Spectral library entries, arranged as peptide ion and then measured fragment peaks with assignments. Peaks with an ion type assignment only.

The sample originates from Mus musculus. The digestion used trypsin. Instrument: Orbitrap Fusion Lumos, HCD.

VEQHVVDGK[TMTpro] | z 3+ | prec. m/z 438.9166
(101.071,5.22) <immonium Q>, (102.055,12.99) <immonium E>, (110.071,67.38) <immonium H>, (201.123,48.56) <a2>, (209.140,31.47) <int(HV-CO)>,
(226.164,16.30) <y1(2+)>, (229.118,12.46) <b2>, (237.135,31.67) <int(HV)>, (247.621,5.22) <b4(2+)>, (266.125,16.81) <int(QH)>,
(305.215,38.16) <intact tag>, (336.202,6.66) <int(HVV)>, (357.177,8.62) <b3>, (365.193,15.47) <int(QHV)>, (377.157,49.32) <int(EQH-H2O)>,
(395.168,70.17) <int(EQH)>, (451.232,7.05) <int(HVVD)>, (451.320,47.14) <y1>, (466.241,40.14) <a4>, (476.225,22.60) <b4-H2O>,
(479.787,11.64) <y6(2+)>, (494.236,59.86) <b4>, (508.342,100.00) <y2>, (534.809,6.65) <y7-H2O(2+)>, (565.310,12.99) <a5>,
(575.294,5.65) <b5-H2O>, (593.306,20.10) <b5>, (605.359,9.97) <y3-H2O>, (623.369,93.12) <y3>, (704.429,15.95) <y4-H2O>,
(722.438,81.88) <y4>, (821.506,28.08) <y5>
Confidence: 99%